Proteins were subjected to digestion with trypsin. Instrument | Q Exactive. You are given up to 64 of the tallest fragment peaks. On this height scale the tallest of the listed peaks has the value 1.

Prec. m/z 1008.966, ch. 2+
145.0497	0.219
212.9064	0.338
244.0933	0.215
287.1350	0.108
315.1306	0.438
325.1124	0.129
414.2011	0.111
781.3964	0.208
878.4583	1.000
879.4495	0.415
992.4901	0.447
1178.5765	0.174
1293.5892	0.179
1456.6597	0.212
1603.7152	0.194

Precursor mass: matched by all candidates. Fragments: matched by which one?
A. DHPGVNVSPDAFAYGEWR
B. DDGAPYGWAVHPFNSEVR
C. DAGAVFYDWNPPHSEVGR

The peptide is DAGAVFYDWNPPHSEVGR (C). In terms of matched b and y ions, the counts are 0 for A, 1 for B and 10 for C.

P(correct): 0.99
Ions assigned: b3 (244.0933), a4 (287.1350), b4 (315.1306), b5 (414.2011), y7 (781.3964), y8 (878.4583), y9 (992.4901), y10 (1178.5765), y11 (1293.5892), y12 (1456.6597), y13 (1603.7152)